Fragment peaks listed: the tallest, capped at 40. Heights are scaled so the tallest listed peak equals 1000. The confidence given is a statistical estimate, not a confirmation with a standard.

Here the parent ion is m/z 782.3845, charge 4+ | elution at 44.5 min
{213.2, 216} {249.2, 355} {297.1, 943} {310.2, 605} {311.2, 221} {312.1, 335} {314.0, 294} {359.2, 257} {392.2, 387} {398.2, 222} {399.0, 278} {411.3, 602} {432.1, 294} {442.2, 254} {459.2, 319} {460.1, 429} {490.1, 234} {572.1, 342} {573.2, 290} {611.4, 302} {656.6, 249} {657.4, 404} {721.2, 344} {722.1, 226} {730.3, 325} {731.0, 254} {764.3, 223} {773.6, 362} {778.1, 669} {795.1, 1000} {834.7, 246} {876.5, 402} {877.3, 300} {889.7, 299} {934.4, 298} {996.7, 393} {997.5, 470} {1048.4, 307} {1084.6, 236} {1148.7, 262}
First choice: QGQYIKLEANDDYFEGRPYLDTVTYK (90%)
Modified residues: none
Formula: C142H208N34O46
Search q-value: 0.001
Protein: Oligopeptide-binding protein AppA (appA, P42061)
Residues: 218-243
Organism: Bacillus subtilis
Observed mass: 3125.509 Da
Residues the ladder does not order: Q1-Q3, Y4-L7, E8-A9, N10-D12, F14-D21, T22-V23, Y25-K26
Peak labels: y2 = 310.2 | y3 = 411.3 | y5 = 611.4 | y13^2+ = 795.1 | y14^2+ = 876.5 | y17^2+ = 1048.4 | y19^2+ = 1148.7 | b3 = 314.0 | prec-H2O^4+ = 778.1

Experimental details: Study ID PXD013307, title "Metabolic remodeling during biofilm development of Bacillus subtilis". The biological material was derived from Bacillus subtilis subsp. subtilis NCIB 3610 = ATCC 6051 = DSM 10. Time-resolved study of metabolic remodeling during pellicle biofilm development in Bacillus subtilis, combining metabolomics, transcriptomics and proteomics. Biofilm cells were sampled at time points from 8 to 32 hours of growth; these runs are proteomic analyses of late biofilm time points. Recorded for this sample: strain: NCIB 3610; material: pellicle biofilm cells; time: 32 h. Digestion enzyme: trypsin. Precursor fragmentation: HCD. The fragment scans are low resolution (about ±0.5 m/z).